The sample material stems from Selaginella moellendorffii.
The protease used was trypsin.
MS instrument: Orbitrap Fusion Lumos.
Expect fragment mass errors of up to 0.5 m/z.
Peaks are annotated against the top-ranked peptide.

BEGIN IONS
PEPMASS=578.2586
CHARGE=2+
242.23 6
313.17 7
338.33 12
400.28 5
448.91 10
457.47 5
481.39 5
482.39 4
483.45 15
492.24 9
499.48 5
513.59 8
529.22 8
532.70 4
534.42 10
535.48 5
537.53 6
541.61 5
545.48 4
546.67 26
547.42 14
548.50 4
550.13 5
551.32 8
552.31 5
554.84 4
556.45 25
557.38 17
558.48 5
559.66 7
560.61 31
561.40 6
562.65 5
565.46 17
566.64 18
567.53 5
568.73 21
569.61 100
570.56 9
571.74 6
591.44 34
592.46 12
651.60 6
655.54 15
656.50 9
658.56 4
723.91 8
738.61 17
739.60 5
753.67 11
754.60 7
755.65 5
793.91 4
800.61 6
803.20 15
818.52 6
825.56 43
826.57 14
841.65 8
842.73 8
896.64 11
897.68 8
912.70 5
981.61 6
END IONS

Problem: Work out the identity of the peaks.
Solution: b3-H2O 242.23, b4-H2O 313.17, y2 338.33, b5-H2O 400.28, y8^2+ 448.91, y4 534.42, y4 iso1 535.48, b6-H2O 547.42, b6-H2O iso1 548.50, b6 565.46, prec-H2O^2+ 569.61, y5 591.44, y5 iso1 592.46, y6 738.61, y6 iso1 739.60, b9 818.52, y7 825.56, y7 iso1 826.57, y8 896.64, b10 981.61

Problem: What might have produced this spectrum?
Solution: DGSASM[Oxidation]GPVYR
Reliability: 99%